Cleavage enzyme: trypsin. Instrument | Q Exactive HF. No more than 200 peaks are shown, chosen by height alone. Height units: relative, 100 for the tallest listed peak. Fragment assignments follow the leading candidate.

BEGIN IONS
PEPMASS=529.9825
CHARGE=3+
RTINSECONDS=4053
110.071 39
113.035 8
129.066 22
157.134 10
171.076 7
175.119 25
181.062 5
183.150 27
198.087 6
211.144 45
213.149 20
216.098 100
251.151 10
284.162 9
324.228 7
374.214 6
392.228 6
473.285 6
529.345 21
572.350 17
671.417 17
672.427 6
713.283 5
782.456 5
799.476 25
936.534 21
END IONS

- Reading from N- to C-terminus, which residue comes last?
  Arginine, i.e. R.

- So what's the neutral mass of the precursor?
  Neutral mass: 1586.926 Da; formula: (m/z − 1.00728) × 3.

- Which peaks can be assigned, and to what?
  110.07 Imm-H
175.12 y1
183.15 int. IP-CO
198.09 b2-H2O
211.14 int. IP
216.10 b2
251.15 int. IH
324.23 int. IPL
374.21 y3
473.29 y4
572.35 y5
671.42 y6
782.46 y7-NH3
799.48 y7
936.53 y8

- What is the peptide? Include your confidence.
  TNIPLIHQVVVAQR (0.99)